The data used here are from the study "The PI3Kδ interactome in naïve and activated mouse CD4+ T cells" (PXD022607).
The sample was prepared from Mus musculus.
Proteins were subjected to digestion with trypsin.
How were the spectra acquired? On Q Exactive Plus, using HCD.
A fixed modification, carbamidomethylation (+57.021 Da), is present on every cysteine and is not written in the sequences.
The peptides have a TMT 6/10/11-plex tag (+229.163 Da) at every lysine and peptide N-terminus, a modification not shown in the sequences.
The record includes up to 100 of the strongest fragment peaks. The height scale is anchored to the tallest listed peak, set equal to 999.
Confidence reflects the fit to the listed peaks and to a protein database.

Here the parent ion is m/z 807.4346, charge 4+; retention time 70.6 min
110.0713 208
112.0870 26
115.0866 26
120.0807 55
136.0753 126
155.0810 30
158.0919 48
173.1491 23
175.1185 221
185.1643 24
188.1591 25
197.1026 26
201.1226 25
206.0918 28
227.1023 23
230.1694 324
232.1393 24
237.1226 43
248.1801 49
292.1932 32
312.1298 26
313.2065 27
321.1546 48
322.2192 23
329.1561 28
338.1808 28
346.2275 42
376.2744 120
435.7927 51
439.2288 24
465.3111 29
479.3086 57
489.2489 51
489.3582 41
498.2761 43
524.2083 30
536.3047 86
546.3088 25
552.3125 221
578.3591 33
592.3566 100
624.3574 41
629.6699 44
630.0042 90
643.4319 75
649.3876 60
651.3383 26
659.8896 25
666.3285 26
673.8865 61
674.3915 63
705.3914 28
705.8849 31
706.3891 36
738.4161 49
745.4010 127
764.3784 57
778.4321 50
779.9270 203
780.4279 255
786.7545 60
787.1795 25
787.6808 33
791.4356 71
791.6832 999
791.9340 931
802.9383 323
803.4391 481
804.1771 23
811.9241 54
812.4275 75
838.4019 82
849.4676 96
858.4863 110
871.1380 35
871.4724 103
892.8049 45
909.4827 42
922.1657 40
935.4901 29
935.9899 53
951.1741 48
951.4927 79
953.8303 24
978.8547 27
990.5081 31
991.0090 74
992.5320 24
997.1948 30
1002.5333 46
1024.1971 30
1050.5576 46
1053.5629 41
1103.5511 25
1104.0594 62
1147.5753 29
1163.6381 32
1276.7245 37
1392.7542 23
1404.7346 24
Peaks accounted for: y1 +R = 175.1185, y2 +Y = 338.1808, y3 +T = 439.2288, y4 +I = 552.3125, y7 +GND = 838.4019, y8 +I = 951.4927, y9 +V = 1050.5576, y10 +I = 1163.6381, y11 +I = 1276.7245, y14²⁺ +GRD = 802.9383, y17²⁺ +YPD = 990.5081, y19²⁺ +PE = 1103.5511, b7²⁺ = 624.3574, b8²⁺ +Y = 705.8849, b10²⁺ +PD = 811.9241, y1-NH3 = 158.0919, y2-NH3 = 321.1546, b8-H2O = 1392.7542, b9-H2O²⁺ = 745.4010, b12-H2O²⁺ = 909.4827, precursor-CH4SO⁴⁺ = 791.4356, DGR internal = 329.1561, imm. R-NH3 = 112.0870, imm. Y = 136.0753, whole tag = 230.1694, b8²⁺ 13C = 706.3891, y14²⁺ 13C = 803.4391, b10²⁺ 13C = 812.4275, y19²⁺ 13C = 1104.0594
Top hit: M(+15.99)SLKSPEYPDGRDIIVIGNDITYR, 99%
PTMs: oxidation on M1
Molecular formula: C137[13C]8H234N34[15N]2O44S
Calculated monoisotopic mass: 3225.7109 Da
Precursor error: -0.5 ppm
Intensity explained: 34%
Cleavages seen: 13 of 23
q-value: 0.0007
Source protein: Acetyl-CoA carboxylase 1 (Acaca, Q5SWU9)
Protein positions: 1663-1686
Organism: Mus musculus
Observed mass: 3225.709 Da